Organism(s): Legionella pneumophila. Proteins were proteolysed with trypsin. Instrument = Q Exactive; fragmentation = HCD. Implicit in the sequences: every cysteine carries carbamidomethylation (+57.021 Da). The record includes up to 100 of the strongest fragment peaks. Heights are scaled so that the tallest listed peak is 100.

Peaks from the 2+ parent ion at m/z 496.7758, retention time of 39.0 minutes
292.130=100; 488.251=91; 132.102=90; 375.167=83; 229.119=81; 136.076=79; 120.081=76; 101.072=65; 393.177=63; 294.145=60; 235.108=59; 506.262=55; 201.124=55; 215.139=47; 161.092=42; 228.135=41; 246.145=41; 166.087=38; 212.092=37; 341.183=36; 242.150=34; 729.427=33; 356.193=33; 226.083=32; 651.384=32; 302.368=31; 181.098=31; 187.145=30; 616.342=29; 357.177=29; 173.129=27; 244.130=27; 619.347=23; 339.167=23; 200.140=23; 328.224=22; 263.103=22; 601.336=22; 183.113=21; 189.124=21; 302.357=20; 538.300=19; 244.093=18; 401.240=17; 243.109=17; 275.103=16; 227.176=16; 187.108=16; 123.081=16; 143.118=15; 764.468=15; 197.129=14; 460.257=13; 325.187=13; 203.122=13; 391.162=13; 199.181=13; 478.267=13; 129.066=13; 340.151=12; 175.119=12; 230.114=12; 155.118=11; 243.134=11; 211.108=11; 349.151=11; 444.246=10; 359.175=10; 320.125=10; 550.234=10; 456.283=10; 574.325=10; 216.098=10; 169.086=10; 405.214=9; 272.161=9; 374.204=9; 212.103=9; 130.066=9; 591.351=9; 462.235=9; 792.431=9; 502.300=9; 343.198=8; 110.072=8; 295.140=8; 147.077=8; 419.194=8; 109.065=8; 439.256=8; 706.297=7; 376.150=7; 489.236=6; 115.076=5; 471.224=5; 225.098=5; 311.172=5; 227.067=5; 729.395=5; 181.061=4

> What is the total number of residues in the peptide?
8 amino acid residues.

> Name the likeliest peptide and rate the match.
1) YQTLIQNL, probability 98%

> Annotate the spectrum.
101.072  imm Q
132.102  y1
136.076  imm Y
228.135  y2-H2O
229.119  y2-NH3
246.145  y2
275.103  b2-NH3
292.130  b2
325.187  internal QTL-H2O
328.224  internal TLI
343.198  internal QTL
356.193  y3-H2O
357.177  y3-NH3
374.204  y3
375.167  b3-H2O
376.150  b3-NH3
393.177  b3
456.283  internal QTLI
478.267  a4
489.236  b4-NH3
506.262  b4
591.351  a5
601.336  b5-H2O
619.347  b5
729.395  b6-H2O

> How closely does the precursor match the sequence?
The error is +3.2 ppm, given a calculated m/z of 496.7742.

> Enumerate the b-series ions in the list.
b2, b3, b4 and b5.

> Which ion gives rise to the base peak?
Peak at m/z 292.130, assigned b2: the first 2 residues (YQ), charge 1+.

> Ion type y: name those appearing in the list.
y1, y2 and y3.